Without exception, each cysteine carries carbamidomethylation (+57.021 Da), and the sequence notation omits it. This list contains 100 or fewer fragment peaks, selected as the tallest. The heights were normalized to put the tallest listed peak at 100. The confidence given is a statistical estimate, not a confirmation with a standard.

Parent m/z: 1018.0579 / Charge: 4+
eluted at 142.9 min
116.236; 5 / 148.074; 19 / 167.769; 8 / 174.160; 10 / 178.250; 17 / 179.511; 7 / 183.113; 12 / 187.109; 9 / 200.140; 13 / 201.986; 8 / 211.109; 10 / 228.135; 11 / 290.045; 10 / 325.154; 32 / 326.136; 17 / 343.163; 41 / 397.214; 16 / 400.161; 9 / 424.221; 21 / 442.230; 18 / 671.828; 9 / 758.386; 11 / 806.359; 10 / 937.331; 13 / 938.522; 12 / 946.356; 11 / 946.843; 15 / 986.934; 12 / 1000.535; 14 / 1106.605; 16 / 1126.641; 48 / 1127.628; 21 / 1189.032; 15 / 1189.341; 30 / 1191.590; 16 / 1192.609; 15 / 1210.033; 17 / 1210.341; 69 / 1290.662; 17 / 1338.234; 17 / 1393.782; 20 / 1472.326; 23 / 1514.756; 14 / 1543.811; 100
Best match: QVDVPTLAGM[+15.9949]VGVLANHVPTIGVLKPGVVSVTTNEGTVQR
Confidence in the match: 0.60
Neutral mass: 4068.202 Da
Fragment annotation: 187.109: internal VS, 200.140: a2, 211.109: b2-NH3, 228.135: b2, 325.154: b3-H2O, 326.136: b3-NH3, 343.163: b3, 424.221: b4-H2O, 442.230: b4, 1126.641: y22^2, 1127.628: b34^3, 1191.590: y11, 1290.662: y12, 1393.782: y27^2, 1543.811: y15

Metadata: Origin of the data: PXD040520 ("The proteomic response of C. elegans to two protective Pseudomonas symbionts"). The sample was prepared from Caenorhabditis elegans. Conditions of this sample: material: whole body; genotype: wild type; treatment: Escherichia coli OP50 (control); time: 12 h post L4 (young adult); medium: peptone-free medium plates. Proteolysis was carried out with trypsin. Instrument used: Orbitrap Fusion Lumos. Fragmentation used: HCD.